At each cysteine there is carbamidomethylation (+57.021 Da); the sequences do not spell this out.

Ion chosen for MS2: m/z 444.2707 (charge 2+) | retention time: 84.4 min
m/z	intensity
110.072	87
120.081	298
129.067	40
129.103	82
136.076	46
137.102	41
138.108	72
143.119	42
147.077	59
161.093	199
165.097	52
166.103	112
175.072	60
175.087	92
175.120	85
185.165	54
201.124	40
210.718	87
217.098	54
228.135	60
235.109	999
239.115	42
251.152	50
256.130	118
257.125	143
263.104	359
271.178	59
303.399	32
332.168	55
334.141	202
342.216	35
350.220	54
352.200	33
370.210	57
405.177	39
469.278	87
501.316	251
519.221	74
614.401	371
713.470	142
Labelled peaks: a2 = 147.077, b2 = 175.072, y1 = 175.120, b3-H2O = 256.130, y2-NH3 = 271.178, y4 = 501.316, y5 = 614.401, y6 = 713.470
Shortlist:
1. SSVINVLR (almost certain, 99%)
Mods: none
Elemental formula: C38H70N12O12
Precursor error: +3.6 ppm
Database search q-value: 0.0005
Protein match: Mitochondrial ribosome-associated GTPase 1 (CG17141, Q9VCU5)
Position in protein: 156-163

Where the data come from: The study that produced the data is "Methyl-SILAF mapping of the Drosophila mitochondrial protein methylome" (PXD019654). The biological source of the sample is Drosophila melanogaster. Protease: trypsin. Precursors were fragmented using HCD.